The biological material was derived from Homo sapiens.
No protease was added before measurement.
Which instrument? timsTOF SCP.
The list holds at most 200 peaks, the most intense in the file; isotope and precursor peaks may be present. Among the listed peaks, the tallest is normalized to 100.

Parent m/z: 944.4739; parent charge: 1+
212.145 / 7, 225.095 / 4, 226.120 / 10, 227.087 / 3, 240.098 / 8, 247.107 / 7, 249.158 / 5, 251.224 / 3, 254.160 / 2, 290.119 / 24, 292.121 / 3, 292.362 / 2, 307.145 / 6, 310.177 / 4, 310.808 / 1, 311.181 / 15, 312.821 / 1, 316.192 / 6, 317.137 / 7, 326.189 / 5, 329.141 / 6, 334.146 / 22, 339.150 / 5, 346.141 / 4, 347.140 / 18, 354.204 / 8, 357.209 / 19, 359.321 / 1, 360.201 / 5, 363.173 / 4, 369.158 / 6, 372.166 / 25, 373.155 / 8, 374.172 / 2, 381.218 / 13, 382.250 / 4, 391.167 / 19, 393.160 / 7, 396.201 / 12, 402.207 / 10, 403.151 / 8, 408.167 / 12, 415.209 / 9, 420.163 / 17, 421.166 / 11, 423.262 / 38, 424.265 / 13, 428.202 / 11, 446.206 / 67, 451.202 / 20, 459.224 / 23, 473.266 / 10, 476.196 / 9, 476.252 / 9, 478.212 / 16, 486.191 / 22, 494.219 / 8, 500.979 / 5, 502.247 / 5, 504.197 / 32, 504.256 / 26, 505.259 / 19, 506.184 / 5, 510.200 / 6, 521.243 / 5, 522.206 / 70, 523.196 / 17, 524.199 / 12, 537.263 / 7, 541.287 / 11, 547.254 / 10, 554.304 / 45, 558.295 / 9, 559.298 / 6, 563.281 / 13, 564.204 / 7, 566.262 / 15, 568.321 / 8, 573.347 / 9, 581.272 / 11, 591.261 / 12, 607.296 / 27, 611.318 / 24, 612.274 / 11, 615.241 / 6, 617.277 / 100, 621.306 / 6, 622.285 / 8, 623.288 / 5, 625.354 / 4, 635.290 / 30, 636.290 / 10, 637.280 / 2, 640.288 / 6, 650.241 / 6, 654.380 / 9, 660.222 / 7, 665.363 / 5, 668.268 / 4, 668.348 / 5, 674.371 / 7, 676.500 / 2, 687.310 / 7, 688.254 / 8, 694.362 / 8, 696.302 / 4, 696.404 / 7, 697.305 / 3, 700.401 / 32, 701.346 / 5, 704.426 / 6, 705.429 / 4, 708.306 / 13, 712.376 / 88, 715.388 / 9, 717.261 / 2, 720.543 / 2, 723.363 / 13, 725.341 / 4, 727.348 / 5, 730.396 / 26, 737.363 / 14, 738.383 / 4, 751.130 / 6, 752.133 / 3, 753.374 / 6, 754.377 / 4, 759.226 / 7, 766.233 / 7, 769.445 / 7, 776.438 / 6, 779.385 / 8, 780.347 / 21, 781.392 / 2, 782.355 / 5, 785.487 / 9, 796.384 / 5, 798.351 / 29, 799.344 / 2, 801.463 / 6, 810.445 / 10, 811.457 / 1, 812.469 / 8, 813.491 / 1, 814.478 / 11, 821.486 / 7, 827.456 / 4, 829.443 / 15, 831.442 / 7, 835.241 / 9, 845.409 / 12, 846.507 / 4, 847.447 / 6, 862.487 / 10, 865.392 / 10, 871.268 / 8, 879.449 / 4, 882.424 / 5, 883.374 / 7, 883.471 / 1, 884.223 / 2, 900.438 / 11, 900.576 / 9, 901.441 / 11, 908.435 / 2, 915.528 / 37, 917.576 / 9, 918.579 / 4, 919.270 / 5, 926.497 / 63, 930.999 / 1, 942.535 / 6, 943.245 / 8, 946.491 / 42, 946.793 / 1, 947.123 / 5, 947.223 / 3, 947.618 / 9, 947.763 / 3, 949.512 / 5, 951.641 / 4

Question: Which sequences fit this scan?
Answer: TMTGMLYK (confidence 99%)

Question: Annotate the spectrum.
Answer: 310.177 y2, 423.262 y3, 554.304 y4, 611.318 y5, 712.376 y6, 334.146 b3, 391.167 b4, 522.206 b5, 635.290 b6, 798.351 b7, 694.362 y6-H2O, 373.155 b4-H2O, 504.197 b5-H2O, 617.277 b6-H2O, 780.347 b7-H2O, 363.173 a4, 494.219 a5, 607.296 a6, 290.119 int MTG, 421.166 int MTGM, 424.265 y3 isotope, 636.290 b6 isotope, 799.344 b7 isotope

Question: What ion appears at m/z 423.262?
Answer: The peak at m/z 423.262 is y3: the last 3 residues (LYK), charge 1+.

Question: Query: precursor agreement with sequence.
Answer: The calculated m/z comes out at 944.4580, for an error of +16.8 ppm.